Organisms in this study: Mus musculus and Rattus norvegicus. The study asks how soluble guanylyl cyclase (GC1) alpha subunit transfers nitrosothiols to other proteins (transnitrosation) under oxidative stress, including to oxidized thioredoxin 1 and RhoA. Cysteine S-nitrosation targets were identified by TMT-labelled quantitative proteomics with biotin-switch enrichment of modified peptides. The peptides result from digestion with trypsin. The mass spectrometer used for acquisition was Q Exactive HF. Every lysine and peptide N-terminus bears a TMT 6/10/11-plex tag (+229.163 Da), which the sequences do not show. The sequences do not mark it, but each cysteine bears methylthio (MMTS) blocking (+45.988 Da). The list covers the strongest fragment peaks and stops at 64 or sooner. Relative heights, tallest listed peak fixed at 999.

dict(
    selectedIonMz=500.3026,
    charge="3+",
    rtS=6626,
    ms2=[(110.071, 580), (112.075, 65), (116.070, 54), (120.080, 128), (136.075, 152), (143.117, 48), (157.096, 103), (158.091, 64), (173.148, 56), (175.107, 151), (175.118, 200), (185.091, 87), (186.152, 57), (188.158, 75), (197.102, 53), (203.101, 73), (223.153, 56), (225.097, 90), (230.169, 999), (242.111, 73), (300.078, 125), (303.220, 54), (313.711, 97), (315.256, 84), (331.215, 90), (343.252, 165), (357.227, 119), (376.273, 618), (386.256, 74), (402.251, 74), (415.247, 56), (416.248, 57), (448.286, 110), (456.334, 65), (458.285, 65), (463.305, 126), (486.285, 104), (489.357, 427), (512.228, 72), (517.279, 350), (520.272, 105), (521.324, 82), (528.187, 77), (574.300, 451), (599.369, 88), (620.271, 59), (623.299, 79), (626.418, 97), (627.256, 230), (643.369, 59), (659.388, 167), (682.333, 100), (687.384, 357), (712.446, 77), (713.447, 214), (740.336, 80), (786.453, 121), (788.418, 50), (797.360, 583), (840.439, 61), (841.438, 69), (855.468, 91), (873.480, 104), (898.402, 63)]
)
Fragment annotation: 376.273 (y1 +K), 489.357 (y2 +L), 626.418 (y3 +H), 313.711 (y3++), 713.447 (y4 +S), 357.227 (y4++), 463.305 (y6++ +IV), 331.215 (b1 +T), 402.251 (b2 +A), 517.279 (b3 +D), 574.300 (b4 +G), 687.384 (b5 +I), 786.453 (b6 +V), 873.480 (b7 +S), 855.468 (b7-H2O), 303.220 (a1), 659.388 (a5), 197.102 (int. SH-CO), 225.097 (int. SH), 110.071 (imm(H)), 230.169 (whole tag)
Best candidate: TADGIVSHLK
Probability: 0.99
Close rivals: none
Mods: only the fixed ones
Matched intensity: 55%
Backbone bonds with an ion: 9 of 9
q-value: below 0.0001
Observed mass: 1497.886 Da
Stretches of unproven order: none